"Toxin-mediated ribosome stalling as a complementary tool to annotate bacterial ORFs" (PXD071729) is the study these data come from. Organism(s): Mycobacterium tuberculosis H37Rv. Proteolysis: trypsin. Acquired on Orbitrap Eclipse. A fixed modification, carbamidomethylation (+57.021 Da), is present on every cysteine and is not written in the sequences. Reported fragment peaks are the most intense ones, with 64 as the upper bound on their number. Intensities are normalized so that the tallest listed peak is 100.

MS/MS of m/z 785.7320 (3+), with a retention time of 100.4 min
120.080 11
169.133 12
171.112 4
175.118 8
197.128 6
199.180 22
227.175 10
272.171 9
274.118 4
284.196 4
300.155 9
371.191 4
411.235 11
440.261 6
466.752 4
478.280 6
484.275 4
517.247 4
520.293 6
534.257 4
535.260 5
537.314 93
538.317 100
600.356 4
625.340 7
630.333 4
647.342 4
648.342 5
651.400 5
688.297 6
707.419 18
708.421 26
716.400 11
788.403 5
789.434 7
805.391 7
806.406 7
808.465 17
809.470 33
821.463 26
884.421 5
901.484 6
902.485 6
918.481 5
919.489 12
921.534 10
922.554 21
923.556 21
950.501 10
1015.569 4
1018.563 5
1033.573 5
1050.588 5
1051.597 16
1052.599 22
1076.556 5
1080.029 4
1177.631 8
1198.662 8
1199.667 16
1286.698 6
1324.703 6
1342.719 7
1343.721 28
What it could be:
* PVPAGDTM[Oxidation]VFFGGIEPVALHER 90%
Calculated mass: 2354.1729 Da | Error: +0.5 ppm | Residues the ladder does not order: P1-V2, P3-V9, G12-I14, P16-V17, A18-E21
Fragment ions:
m/z 120.080: F immonium
m/z 169.133: a_2+
m/z 175.118: y_1+
m/z 197.128: b_2+
m/z 411.235: y_7++
m/z 466.752: y_8-H2O++
m/z 625.340: y_5+
m/z 821.463: y_7+
m/z 884.421: b_9+
m/z 950.501: y_8+
m/z 1080.029: y_20++
m/z 1177.631: y_11+
m/z 1324.703: y_12+